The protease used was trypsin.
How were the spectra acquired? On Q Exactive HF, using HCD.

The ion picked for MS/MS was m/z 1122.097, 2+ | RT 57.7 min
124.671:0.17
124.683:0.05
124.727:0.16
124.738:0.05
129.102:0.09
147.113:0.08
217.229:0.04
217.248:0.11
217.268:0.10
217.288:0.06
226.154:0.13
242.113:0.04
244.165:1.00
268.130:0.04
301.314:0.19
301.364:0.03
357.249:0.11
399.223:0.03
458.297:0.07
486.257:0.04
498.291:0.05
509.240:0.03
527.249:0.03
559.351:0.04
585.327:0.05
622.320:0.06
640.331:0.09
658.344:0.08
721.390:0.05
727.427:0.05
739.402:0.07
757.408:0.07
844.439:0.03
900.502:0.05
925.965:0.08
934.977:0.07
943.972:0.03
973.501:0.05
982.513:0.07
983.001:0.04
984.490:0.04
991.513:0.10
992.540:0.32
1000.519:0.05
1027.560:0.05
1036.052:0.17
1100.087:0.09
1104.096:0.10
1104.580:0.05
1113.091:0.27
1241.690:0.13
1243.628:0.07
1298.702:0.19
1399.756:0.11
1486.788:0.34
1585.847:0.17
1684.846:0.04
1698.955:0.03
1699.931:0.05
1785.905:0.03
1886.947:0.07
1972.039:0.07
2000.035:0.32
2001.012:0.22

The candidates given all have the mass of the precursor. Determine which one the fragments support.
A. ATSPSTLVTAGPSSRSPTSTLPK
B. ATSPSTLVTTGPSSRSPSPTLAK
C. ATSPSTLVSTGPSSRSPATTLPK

The answer is C. b and y ions matched: 17 for A, 9 for B and 24 for C.

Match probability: 0.99
Peaks accounted for:
129.10,y1-H2O
147.11,y1
226.15,y2-H2O
242.11,b3-H2O
244.17,y2
357.25,y3
399.22,internal PSTL
458.30,y4
498.29,internal PSTLV
527.25,b6-H2O
559.35,y5
585.33,internal PSTLVS
640.33,b7-H2O
658.34,b7
727.43,y7
739.40,b8-H2O
757.41,b8
844.44,b9
900.50,y18++
934.98,b20-H2O++
943.97,b20++
984.49,b11-H2O
991.51,b21-H2O++
992.54,y20++
1000.52,b21++
1036.05,y21++
1113.09,p-H2O++
1241.69,y12
1298.70,y13
1399.76,y14
1486.79,y15
1585.85,y16
1684.85,b18
1698.96,y17
1785.91,b19
1886.95,b20
1972.04,a21
2000.04,b21